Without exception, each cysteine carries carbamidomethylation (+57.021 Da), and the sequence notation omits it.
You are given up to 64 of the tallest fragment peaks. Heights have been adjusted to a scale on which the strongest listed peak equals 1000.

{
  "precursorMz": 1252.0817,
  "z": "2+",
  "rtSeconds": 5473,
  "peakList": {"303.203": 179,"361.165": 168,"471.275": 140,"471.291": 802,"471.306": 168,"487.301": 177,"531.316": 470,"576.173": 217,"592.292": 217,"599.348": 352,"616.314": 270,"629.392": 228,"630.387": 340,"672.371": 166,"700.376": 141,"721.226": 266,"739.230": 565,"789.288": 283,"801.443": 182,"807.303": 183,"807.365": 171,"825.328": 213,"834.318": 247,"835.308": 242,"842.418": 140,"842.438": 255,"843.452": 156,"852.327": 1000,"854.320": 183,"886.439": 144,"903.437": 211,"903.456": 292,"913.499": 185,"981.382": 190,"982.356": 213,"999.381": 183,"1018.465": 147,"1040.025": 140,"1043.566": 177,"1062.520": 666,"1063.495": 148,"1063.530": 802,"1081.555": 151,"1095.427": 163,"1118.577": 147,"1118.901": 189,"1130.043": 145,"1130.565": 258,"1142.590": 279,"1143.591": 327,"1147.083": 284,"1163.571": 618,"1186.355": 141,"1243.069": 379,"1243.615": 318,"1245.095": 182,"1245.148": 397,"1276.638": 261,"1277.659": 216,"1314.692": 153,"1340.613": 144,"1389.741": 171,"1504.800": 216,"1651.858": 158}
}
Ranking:
1) EDGCNYIFN[Deamidated]LLTGYQDQPAGVK, 65%
2) EDGCNYIFNLLTGYQDQPAGVK selected as M+1, 30%
Deamidation and a 13C precursor both add about 1 Da.
Explained peaks under the best match: b_7+ = 852.327, y_5+ = 471.291, y_10+ isotope = 1063.530, y_10+ = 1062.520, y_11+ = 1163.571, b_6+ = 739.230, parent-H2O++ = 1243.069, y_6+ = 599.348, b_6-H2O+ = 721.226, y_12+ = 1276.638, y_8+ = 842.438, b_7-H2O+ = 834.318, b_7-NH3+ = 835.308, b_5+ = 576.173, b_8-NH3+ = 982.356, b_8-H2O+ = 981.382, b_8+ = 999.381, y_3+ = 303.203, y_13+ = 1389.741, y_15+ = 1651.858, y_20++ = 1130.043

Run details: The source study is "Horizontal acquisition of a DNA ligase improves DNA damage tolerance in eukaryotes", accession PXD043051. Organism: Adineta vaga. Proteolysis was carried out with trypsin. The mass spectrometer was timsTOF Pro.